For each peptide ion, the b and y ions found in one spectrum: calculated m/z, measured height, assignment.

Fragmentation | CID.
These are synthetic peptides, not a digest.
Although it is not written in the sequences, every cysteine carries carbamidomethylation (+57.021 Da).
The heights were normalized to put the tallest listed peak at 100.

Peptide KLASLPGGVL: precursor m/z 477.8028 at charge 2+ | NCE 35
231.170 3 = y2; 242.186 2 = b2; 288.192 1 = y3; 305.700 1 = b6 2+; 313.223 11 = b3
334.211 1 = b7 2+; 345.213 2 = y4; 362.721 3 = b8 2+; 400.255 12 = b4; 412.255 77 = b9 2+
442.266 76 = y5; 513.340 74 = b5; 555.350 10 = y6; 610.392 3 = b6; 642.382 13 = y7
667.414 3 = b7; 713.419 4 = y8; 724.435 19 = b8; 823.504 100 = b9; 826.503 1 = y9

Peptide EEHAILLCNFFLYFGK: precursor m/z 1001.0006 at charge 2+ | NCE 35
351.203 12 = y3; 396.151 7 = b3; 467.188 16 = b4; 483.739 1 = b8 2+; 514.266 15 = y4
518.269 1 = y8 2+; 580.273 28 = b5; 598.284 1 = y9 2+; 627.350 12 = y5; 687.829 1 = b11 2+
693.357 29 = b6; 744.371 2 = b12 2+; 767.910 1 = y12 2+; 774.419 11 = y6; 803.429 1 = y13 2+
806.441 31 = b7; 825.903 2 = b13 2+; 871.958 47 = y14 2+; 899.437 1 = b14 2+; 921.487 6 = y7
927.948 3 = b15 2+; 936.479 11 = y15 2+; 966.471 9 = b8; 1035.530 22 = y8; 1080.514 3 = b9
1195.560 71 = y9; 1227.583 8 = b10; 1308.645 80 = y10; 1374.651 12 = b11; 1421.729 100 = y11
1487.735 19 = b12; 1534.813 33 = y12; 1605.850 17 = y13; 1650.798 16 = b13; 1742.909 1 = y14
1797.867 9 = b14; 1854.888 1 = b15; 1871.951 1 = y15

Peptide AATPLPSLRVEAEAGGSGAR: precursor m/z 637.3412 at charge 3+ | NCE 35
224.119 1 = y5 2+; 244.129 8 = b3; 246.156 1 = y2; 252.630 1 = y6 2+; 288.148 1 = y7 2+
303.178 5 = y3; 341.182 1 = b4; 352.670 1 = y8 2+; 388.188 1 = y9 2+; 390.210 3 = y4
447.231 11 = y5; 452.710 2 = y10 2+; 454.266 5 = b5; 454.272 5 = b9 2+; 502.244 1 = y11 2+
504.252 35 = y6; 551.319 2 = b6; 568.327 3 = b11 2+; 575.290 9 = y7; 580.294 7 = y12 2+
603.846 2 = b12 2+; 636.836 1 = y13 2+; 668.367 7 = b13 2+; 680.352 4 = y14 2+; 703.886 9 = b14 2+
704.332 16 = y8; 728.879 72 = y15 2+; 732.396 9 = b15 2+; 775.369 6 = y9; 785.421 43 = y16 2+
804.423 8 = b17 2+; 832.934 2 = b18 2+; 833.947 100 = y17 2+; 868.452 2 = b19 2+; 884.471 10 = y18 2+
904.412 2 = y10; 907.536 1 = b9; 1003.480 1 = y11; 1006.604 1 = b10; 1135.647 1 = b11
1159.581 1 = y12

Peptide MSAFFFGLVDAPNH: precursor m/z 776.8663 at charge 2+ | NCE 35
219.080 1 = b2; 270.120 2 = y2; 290.117 5 = b3; 367.172 35 = y3; 383.198 1 = y7 2+
437.185 8 = b4; 438.210 42 = y4; 485.243 1 = y9 2+; 553.237 67 = y5; 558.777 2 = y10 2+
584.254 15 = b5; 632.311 3 = y11 2+; 652.305 66 = y6; 667.830 9 = y12 2+; 711.346 4 = y13 2+
731.322 25 = b6; 765.389 16 = y7; 788.344 2 = b7; 822.410 100 = y8; 901.428 28 = b8
969.479 92 = y9; 1000.496 33 = b9; 1115.523 39 = b10; 1116.547 72 = y10; 1186.560 28 = b11
1263.616 14 = y11; 1283.613 1 = b12; 1334.653 4 = y12; 1397.656 3 = b13; 1421.685 1 = y13

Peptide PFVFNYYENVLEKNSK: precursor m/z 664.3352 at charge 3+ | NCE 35
234.145 1 = y2; 238.645 1 = y4 2+; 245.128 8 = b2; 303.166 1 = y5 2+; 344.197 5 = b3
348.188 2 = y3; 359.708 1 = y6 2+; 409.243 1 = y7 2+; 466.264 3 = y8 2+; 476.283 4 = y4
491.265 1 = b4; 530.785 2 = y9 2+; 605.308 6 = b5; 605.325 6 = y5; 612.317 5 = y10 2+
693.849 5 = y11 2+; 718.409 11 = y6; 750.870 15 = y12 2+; 768.372 4 = b6; 817.478 2 = y7
822.409 1 = b13 2+; 824.404 51 = y13 2+; 873.938 100 = y14 2+; 879.430 3 = b14 2+; 931.435 4 = b7
931.521 4 = y8; 947.473 32 = y15 2+; 1060.477 3 = b8; 1060.563 3 = y9; 1174.520 2 = b9
1223.627 1 = y10; 1273.589 2 = b10; 1386.673 1 = b11; 1386.690 1 = y11; 1515.715 1 = b12
1643.810 1 = b13

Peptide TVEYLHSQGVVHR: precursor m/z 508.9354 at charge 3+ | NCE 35
156.593 1 = y2 2+; 175.119 1 = y1; 201.123 6 = b2; 206.127 1 = y3 2+; 255.661 1 = y4 2+
284.172 1 = y5 2+; 312.178 1 = y2; 330.166 1 = b3; 348.201 1 = y6 2+; 372.190 1 = b6 2+
391.717 1 = y7 2+; 411.246 2 = y3; 415.706 1 = b7 2+; 460.246 2 = y8 2+; 479.735 1 = b8 2+
493.229 1 = b4; 516.789 1 = y9 2+; 557.780 1 = b10 2+; 567.336 1 = y5; 598.320 9 = y10 2+
606.313 1 = b5; 607.314 1 = b11 2+; 662.841 100 = y11 2+; 675.844 1 = b12 2+; 695.395 1 = y6
712.376 2 = y12 2+; 743.372 1 = b6; 782.427 1 = y7; 830.404 1 = b7; 919.486 1 = y8
958.463 1 = b8; 1015.484 1 = b9; 1032.570 1 = y9; 1114.553 1 = b10

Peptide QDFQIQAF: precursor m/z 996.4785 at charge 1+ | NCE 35
365.182 4 = y3; 391.161 17 = b3; 478.266 3 = y4; 519.220 14 = b4; 606.325 7 = y5
632.304 42 = b5; 753.393 3 = y6; 760.362 33 = b6; 831.400 100 = b7

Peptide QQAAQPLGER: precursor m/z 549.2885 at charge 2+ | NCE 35
175.119 2 = y1; 257.124 3 = b2; 286.164 1 = y5 2+; 304.162 1 = y2; 328.162 2 = b3
350.193 1 = y6 2+; 361.183 11 = y3; 385.711 1 = y7 2+; 399.199 5 = b4; 421.230 2 = y8 2+
474.267 2 = y4; 485.259 1 = y9 2+; 527.257 7 = b5; 571.320 100 = y5; 624.310 1 = b6
699.378 18 = y6; 737.394 1 = b7; 770.416 6 = y7; 794.416 1 = b8; 841.453 10 = y8
923.458 1 = b9; 969.511 1 = y9

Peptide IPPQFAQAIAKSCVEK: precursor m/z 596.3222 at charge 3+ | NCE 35
211.144 3 = b2; 268.131 1 = y4 2+; 276.155 1 = y2; 308.197 1 = b3; 375.224 1 = y3
411.213 1 = y7 2+; 436.255 1 = b4; 467.755 1 = y8 2+; 503.273 1 = y9 2+; 535.254 1 = y4
567.303 1 = y10 2+; 583.324 2 = b5; 583.340 2 = b11 2+; 602.821 1 = y11 2+; 622.286 1 = y5
654.361 1 = b6; 676.356 2 = y12 2+; 706.871 1 = b13 2+; 740.385 1 = y13 2+; 750.381 1 = y6
756.406 1 = b14 2+; 782.420 1 = b7; 788.911 100 = y14 2+; 820.927 1 = b15 2+; 821.419 1 = y7
837.438 5 = y15 2+; 853.457 1 = b8; 934.503 1 = y8; 966.541 1 = b9; 1005.540 1 = y9
1037.578 1 = b10; 1133.598 1 = y10; 1165.673 1 = b11; 1204.635 1 = y11; 1351.704 1 = y12

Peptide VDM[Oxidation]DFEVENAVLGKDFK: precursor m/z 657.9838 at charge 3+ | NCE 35
205.108 1 = y3 2+; 215.103 3 = b2; 269.155 1 = y4 2+; 294.181 20 = y2; 354.208 1 = y6 2+
362.138 3 = b3; 403.742 1 = y7 2+; 409.208 2 = y3; 439.261 1 = y8 2+; 477.165 5 = b4
496.282 4 = y9 2+; 537.303 1 = y4; 560.803 5 = y10 2+; 594.325 8 = y5; 610.338 7 = y11 2+
624.233 3 = b5; 674.859 12 = y12 2+; 707.409 8 = y6; 748.393 35 = y13 2+; 753.276 4 = b6
782.372 1 = b14 2+; 805.907 71 = y14 2+; 806.477 71 = y7; 839.885 36 = b15 2+; 852.344 3 = b7
877.514 1 = y8; 879.424 100 = y15 2+; 913.419 1 = b16 2+; 936.938 91 = y16 2+; 981.387 2 = b8
991.557 1 = y9; 1095.430 1 = b9; 1120.600 1 = y10; 1166.467 3 = b10; 1219.668 1 = y11
1265.535 3 = b11; 1348.711 1 = y12; 1378.620 1 = b12; 1435.641 1 = b13; 1495.779 1 = y13
1563.736 1 = b14